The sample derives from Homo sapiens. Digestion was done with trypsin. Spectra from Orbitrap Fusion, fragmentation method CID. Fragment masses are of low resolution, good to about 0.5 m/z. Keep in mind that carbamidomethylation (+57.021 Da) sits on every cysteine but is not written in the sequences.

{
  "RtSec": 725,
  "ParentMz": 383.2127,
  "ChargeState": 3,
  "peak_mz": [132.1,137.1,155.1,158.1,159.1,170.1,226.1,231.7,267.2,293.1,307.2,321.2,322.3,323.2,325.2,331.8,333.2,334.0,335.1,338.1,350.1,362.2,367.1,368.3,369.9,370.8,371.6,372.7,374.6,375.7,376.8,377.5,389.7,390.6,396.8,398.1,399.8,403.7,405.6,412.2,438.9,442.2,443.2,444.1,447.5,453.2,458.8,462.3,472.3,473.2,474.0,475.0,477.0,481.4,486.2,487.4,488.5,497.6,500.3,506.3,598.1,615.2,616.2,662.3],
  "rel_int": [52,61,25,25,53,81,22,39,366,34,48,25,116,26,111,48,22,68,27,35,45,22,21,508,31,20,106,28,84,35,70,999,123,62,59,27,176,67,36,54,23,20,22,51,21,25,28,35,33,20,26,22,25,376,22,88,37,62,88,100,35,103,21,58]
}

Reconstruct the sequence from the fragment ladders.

The 3+ precursor at m/z 383.2127 corresponds to a neutral mass of 1146.616 Da.

The y series is read from the C-terminus and starts from water plus a proton (19.018):
y? 155.1: +136.1 = a gap, not read here
y? 226.1: +71.0 = A
y? 325.2: +99.1 = V
y? 462.3: +137.1 = H
y? 662.3: +200.0 = perhaps A + E, or L/I + S, or T + V (order unknown)
Beyond the last y ion, up to the whole peptide (MH+): 485.3 = a gap, not read here

b series, N-terminal residue first, counted from a proton (1.007):
b2 350.1: +349.1 = perhaps W + Y (order unknown)
b? 486.2: +136.1 = a gap, not read here
b? 615.2: +129.0 = E

Between the cleavages of b 615.2 and y 462.3, by the precursor mass: 71.1 = A

Sequence with mass gaps: <gap 349.1><gap 136.1>EAHVA<gap 136.1>.

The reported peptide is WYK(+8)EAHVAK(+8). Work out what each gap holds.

WY weighs 349.143, for the gap of 349.1.
K(+8) weighs 136.109, for the gap of 136.1.
K(+8) weighs 136.109, for the gap of 136.1.
Total: 1146.616 Da calculated, 1146.616 Da from the precursor.

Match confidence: very strong
Annotated peaks:
155.1: y1
226.1: y2
267.2: y5^2+
325.2: y3
350.1: b2
377.5: parent-H2O^3+
399.8: y7^2+
462.3: y4
481.4: y8^2+
486.2: b3
615.2: b4
616.2: b4 isotope
662.3: y6